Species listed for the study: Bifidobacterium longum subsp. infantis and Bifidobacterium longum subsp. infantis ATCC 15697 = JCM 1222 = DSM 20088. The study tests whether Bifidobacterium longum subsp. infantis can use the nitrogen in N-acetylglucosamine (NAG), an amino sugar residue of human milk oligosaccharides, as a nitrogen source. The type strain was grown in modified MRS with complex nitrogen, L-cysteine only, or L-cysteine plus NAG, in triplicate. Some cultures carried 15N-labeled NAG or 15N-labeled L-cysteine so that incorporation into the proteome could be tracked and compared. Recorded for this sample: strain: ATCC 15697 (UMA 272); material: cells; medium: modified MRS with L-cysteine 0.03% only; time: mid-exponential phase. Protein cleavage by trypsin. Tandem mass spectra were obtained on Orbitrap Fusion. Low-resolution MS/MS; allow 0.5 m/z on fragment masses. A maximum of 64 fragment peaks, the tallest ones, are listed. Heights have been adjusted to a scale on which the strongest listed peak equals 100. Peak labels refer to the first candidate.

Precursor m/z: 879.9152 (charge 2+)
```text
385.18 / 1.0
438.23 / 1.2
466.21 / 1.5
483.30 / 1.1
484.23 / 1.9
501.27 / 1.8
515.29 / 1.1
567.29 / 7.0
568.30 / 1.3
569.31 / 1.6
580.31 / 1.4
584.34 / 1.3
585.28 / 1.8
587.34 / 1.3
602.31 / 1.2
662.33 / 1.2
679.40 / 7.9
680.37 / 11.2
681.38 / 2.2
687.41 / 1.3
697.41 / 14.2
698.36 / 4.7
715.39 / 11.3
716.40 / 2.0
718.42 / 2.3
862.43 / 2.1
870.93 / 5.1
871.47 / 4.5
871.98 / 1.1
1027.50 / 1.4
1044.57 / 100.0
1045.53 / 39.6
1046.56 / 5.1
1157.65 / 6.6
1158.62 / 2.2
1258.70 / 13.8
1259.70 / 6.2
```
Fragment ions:
mz,ion
718.42,y6
1044.57,y9
1157.65,y10
1258.70,y11
679.40,y12^2
715.39,b7
385.18,b4-17
483.30,b5-18
484.23,b5-17
584.34,b6-18
585.28,b6-17
697.41,b7-18
870.93,p-18^2
716.40,b7 M+1
1045.53,y9 M+1
1158.62,y10 M+1
1259.70,y11 M+1
Interpretation: QGDTVTIPNDETNQAR
How sure: fairly high, 90%
Modifications: none; Theoretical neutral mass: 1757.8180 Da; Bonds covered: 5 of 15; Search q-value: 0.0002; From protein: NLPA lipoprotein (Blon_1721, B7GSW7); Residues: 141-156; Taxon: Bifidobacterium longum; Observed mass: 1757.816 Da; Residues whose order the peaks leave open: Q1-T4, P8-D10, E11-R16